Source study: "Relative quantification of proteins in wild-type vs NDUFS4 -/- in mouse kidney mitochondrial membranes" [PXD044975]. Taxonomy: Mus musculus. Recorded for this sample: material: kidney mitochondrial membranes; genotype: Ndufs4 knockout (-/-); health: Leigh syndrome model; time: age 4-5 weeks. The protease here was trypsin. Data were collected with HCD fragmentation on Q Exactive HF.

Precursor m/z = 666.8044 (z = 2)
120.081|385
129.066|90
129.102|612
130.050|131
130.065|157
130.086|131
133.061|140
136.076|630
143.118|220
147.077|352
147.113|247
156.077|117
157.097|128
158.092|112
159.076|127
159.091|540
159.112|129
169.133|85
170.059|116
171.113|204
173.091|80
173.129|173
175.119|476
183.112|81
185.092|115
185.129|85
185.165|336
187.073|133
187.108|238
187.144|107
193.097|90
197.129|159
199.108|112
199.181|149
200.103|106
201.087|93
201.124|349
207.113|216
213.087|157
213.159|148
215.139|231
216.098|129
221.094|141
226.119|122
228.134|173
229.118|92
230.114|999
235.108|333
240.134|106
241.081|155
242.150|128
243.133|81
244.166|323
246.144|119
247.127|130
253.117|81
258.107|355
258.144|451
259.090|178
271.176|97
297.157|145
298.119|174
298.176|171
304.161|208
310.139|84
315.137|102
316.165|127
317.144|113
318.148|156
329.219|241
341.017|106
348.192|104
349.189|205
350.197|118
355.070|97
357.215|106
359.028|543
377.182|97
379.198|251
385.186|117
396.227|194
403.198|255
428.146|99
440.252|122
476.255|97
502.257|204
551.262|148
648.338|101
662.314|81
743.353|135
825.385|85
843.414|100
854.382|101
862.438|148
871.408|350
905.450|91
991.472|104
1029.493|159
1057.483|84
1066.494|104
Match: QREPTMQWQE [35%] or anything else [65%]
Measured neutral mass: 1331.594 Da
Peaks accounted for:
m/z 130.050: y1-18
m/z 159.091: immonium W
m/z 258.107: y2-18
m/z 259.090: y2-17
m/z 743.353: b6
m/z 843.414: a7
m/z 854.382: b7-17
m/z 871.408: b7
m/z 1029.493: a8
m/z 1057.483: b8